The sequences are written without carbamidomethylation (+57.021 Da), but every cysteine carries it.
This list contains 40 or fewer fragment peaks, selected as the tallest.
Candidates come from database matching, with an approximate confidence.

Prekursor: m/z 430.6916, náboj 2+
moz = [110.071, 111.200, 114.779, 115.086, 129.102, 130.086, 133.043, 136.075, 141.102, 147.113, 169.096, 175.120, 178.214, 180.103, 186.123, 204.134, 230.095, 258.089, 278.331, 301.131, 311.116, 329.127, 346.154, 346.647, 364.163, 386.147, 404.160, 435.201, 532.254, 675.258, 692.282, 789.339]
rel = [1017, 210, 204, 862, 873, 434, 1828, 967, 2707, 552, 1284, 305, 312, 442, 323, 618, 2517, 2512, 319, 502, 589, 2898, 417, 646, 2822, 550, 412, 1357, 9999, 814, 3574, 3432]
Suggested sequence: APCPACGK
Conf.: 0.99
PTMs: only the fixed ones
Formula: C34H57N11O11S2
Calculated mass: 859.3680 Da
Error: +0.7 ppm
Share of listed intensity explained: 89%
Bond coverage: 7 of 7
Stretches of unproven order: none
Marked peaks: y1-H2O = 129.102 | y1-NH3 = 130.086 | imm. C(cam) = 133.043 | a2 = 141.102 | y1 = 147.113 | b2 = 169.096 | y2-H2O = 186.123 | y2 = 204.134 | internal PC-CO = 230.095 | internal PC = 258.089 | a3 = 301.131 | b3-H2O = 311.116 | b3 = 329.127 | y3-H2O = 346.154 | y6++ = 346.647 | y3 = 364.163 | internal PACG = 386.147 | y4 = 435.201 | y5 = 532.254 | y6-NH3 = 675.258 | y6 = 692.282 | y7 = 789.339

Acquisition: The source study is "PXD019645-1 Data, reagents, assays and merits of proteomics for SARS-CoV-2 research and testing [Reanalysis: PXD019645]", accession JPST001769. Protease: trypsin. Mass spectrometer used: Orbitrap Fusion Lumos.